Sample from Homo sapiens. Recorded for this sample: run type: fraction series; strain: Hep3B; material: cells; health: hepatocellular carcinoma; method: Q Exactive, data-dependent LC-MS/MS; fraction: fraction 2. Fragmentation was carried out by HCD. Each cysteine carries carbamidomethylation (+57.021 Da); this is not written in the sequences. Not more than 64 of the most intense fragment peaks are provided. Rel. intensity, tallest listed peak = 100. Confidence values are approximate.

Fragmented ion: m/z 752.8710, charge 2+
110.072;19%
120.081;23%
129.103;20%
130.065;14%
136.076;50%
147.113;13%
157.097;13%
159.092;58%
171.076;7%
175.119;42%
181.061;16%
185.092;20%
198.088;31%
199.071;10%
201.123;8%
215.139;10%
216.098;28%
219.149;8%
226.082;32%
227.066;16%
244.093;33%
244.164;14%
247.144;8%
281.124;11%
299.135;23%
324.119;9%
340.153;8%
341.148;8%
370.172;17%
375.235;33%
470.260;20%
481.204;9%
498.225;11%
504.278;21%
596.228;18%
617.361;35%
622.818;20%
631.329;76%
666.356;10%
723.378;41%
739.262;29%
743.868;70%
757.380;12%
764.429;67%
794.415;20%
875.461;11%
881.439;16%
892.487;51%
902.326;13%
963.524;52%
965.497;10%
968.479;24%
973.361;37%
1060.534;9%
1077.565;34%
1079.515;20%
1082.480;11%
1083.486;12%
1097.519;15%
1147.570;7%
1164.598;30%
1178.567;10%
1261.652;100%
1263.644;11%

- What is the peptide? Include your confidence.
  QDPSNAQFLESIR (very strong, 99%)

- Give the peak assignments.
  175.119 (y1), 375.235 (y3), 504.278 (y4), 617.361 (y5), 764.429 (y6), 892.487 (y7), 963.524 (y8), 1077.565 (y9), 1164.598 (y10), 1261.652 (y11), 631.329 (y11(2+)), 244.093 (b2), 341.148 (b3), 875.461 (y7-17), 1060.534 (y9-17), 1147.570 (y10-17), 622.818 (y11-17(2+)), 226.082 (b2-18), 227.066 (b2-17), 324.119 (b3-17), 596.228 (b6-17), 216.098 (a2), 743.868 (prec-18(2+)), 157.097 (int PS-28), 185.092 (int PS), 201.123 (int SI), 281.124 (int PSN-18), 299.135 (int PSN), 370.172 (int PSNA), 120.081 (F immonium)